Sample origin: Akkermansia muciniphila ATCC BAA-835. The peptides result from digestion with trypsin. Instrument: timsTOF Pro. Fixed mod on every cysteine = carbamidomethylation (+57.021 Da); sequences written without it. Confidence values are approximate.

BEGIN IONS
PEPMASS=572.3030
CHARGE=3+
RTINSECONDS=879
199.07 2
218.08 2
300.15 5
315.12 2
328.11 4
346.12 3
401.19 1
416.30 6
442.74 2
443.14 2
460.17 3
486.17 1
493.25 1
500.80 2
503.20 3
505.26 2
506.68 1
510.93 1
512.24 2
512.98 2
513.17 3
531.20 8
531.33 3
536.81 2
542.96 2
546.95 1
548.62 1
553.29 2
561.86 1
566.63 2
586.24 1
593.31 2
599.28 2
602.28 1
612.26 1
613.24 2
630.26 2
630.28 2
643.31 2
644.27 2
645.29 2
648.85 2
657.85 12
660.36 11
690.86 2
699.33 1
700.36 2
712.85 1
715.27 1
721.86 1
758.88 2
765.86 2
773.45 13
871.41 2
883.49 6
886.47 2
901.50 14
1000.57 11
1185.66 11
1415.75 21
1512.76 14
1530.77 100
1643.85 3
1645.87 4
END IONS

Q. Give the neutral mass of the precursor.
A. Result 1713.887 Da; calc: (m/z − 1.00728) × 3.

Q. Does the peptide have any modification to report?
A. No reportable modification.

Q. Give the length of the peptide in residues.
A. Peptide length = 15 residues.

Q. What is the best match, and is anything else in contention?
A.
- AIDTENAVQLEDLKR (confidence 99%)

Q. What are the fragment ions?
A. 300.15 [b3], 328.11 [internal-DTE-H2O], 346.12 [internal-DTE], 401.19 [b4], 416.30 [y3], 442.74 [y7-NH3 2+], 500.80 [y8 2+], 512.24 [b5-H2O], 531.33 [y4], 548.62 [y14 3+], 566.63 [prec-NH3 3+], 648.85 [y11-H2O 2+], 657.85 [y11 2+], 660.36 [y5], 773.45 [y6], 883.49 [y7-H2O], 901.50 [y7], 1000.57 [y8], 1185.66 [y10], 1415.75 [y12], 1512.76 [y13-H2O], 1530.77 [y13], 1643.85 [y14]